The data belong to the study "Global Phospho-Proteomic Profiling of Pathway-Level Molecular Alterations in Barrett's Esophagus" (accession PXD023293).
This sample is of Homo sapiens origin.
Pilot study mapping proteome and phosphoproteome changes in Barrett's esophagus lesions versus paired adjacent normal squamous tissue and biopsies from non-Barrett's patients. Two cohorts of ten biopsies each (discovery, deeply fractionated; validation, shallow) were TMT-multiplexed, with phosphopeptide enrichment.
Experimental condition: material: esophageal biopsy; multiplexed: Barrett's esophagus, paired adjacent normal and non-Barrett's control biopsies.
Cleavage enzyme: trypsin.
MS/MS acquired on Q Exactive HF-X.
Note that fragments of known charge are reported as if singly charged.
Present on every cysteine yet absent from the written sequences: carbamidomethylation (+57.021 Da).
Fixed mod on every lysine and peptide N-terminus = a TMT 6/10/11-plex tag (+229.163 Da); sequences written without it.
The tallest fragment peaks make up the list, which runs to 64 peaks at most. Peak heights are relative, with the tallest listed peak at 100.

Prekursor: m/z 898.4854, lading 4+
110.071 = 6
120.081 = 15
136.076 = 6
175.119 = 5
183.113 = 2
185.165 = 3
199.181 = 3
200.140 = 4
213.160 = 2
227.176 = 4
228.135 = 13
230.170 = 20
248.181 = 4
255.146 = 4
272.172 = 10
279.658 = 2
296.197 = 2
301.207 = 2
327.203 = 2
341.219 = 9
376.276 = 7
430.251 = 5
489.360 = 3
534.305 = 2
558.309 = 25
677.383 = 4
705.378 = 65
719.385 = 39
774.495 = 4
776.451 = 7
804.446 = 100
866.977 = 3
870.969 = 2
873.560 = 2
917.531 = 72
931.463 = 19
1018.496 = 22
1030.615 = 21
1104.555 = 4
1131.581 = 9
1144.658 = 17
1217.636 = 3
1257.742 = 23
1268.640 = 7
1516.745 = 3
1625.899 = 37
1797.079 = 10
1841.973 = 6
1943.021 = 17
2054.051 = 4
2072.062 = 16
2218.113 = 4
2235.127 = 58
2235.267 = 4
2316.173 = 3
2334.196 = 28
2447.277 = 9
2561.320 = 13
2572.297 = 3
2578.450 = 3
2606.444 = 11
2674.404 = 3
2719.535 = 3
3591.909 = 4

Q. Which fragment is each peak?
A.
ion	m/z
imm H	110.071
imm F	120.081
imm Y	136.076
y_1	175.119
int VL-CO	185.165
int LL-CO	199.181
int LN-CO	200.140
int VL	213.160
int LL	227.176
int LN	228.135
intact tag	230.170
y_2-NH3	255.146
y_2	272.172
b_1	301.207
int NLV	327.203
int LLN	341.219
b_2	430.251
y_4	534.305
b_3	558.309
a_4	677.383
b_4	705.378
y_6	719.385
a_5	776.451
b_5	804.446
y_13^2	870.969
b_6	917.531
y_8	931.463
y_9	1018.496
b_7	1030.615
y_10	1131.581
b_8	1144.658
b_9	1257.742
y_11	1268.640
y_12	1625.899
y_14	1841.973
y_15	1943.021
y_16-H2O	2054.051
y_16	2072.062
y_17-NH3	2218.113
y_17	2235.127
y_18-H2O	2316.173
y_18	2334.196
y_19	2447.277
y_20	2561.320
y_21	2674.404

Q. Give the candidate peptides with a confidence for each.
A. AEQFVLLNLVYETTDKHLSPDGQYVPR
Estimated probability: 99%
Also possible: n/a

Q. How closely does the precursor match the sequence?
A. From the calculated m/z, 898.4869, an error of -1.7 ppm follows.

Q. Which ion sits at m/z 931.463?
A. m/z 931.463 is due to y_8, that is, the last 8 residues (PDGQYVPR), charge 1+.